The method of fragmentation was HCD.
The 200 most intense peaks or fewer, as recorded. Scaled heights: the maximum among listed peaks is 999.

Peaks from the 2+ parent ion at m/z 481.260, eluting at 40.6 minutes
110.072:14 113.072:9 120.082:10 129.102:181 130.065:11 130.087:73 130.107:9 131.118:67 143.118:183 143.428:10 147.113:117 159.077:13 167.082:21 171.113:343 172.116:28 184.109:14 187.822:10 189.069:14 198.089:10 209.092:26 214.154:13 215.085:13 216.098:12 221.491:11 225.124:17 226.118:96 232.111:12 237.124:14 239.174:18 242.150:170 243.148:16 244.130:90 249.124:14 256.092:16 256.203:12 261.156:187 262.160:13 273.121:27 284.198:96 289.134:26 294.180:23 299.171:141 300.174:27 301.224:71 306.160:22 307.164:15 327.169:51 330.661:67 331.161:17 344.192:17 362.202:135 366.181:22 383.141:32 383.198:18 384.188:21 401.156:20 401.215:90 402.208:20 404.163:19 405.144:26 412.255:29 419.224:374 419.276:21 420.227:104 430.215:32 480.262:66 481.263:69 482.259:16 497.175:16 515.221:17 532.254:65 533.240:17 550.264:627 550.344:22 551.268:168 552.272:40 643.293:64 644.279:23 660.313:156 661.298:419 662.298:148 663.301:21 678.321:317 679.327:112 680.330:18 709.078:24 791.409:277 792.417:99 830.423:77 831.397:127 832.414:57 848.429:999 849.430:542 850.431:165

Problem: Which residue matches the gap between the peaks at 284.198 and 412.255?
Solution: The spacing of 128.057 matches glutamine (Q), whose residue mass is 128.059.

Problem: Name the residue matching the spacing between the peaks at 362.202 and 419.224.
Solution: The observed gap, 57.022, agrees with the residue mass of glycine (G), 57.021.

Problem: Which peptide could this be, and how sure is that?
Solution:
  IGLQMGTNK (confident)

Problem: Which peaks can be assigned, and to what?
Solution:
129.102,y1-H2O
130.087,y1-NH3
130.107,y1-H2O M+1
143.118,a2
147.113,y1
159.077,internal-GT
171.113,b2
172.116,b2 M+1
189.069,internal-MG
214.154,internal-LQ-CO
216.098,internal-TN
242.150,internal-LQ
244.130,y2-NH3
256.203,a3
261.156,y2
262.160,y2 M+1
273.121,internal-GTN
284.198,b3
299.171,internal-GLQ
300.174,internal-GLQ M+1
330.661,y6-H2O²⁺
331.161,y6-H2O²⁺ M+1
344.192,y3-H2O
362.202,y3
401.215,y4-H2O
412.255,b4
419.224,y4
420.227,y4 M+1
430.215,internal-GLQM
481.263,p²⁺
532.254,y5-H2O
533.240,y5-NH3
550.264,y5
551.268,y5 M+1
552.272,y5 M+2
660.313,y6-H2O
661.298,y6-NH3
662.298,y6-NH3 M+1
663.301,y6-NH3 M+2
678.321,y6
679.327,y6 M+1
680.330,y6 M+2
791.409,y7
792.417,y7 M+1
830.423,y8-H2O
831.397,y8-NH3
848.429,y8
849.430,y8 M+1
850.431,y8 M+2

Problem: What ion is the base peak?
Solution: Identity of m/z 848.429: y8 - the last 8 residues (GLQMGTNK), charge 1+.

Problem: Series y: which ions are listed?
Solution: y1, y2, y3, y4, y5, y6, y7 and y8.

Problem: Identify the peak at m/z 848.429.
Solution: The ion observed at m/z 848.429 is y8. It represents the last 8 residues (GLQMGTNK), charge 1+.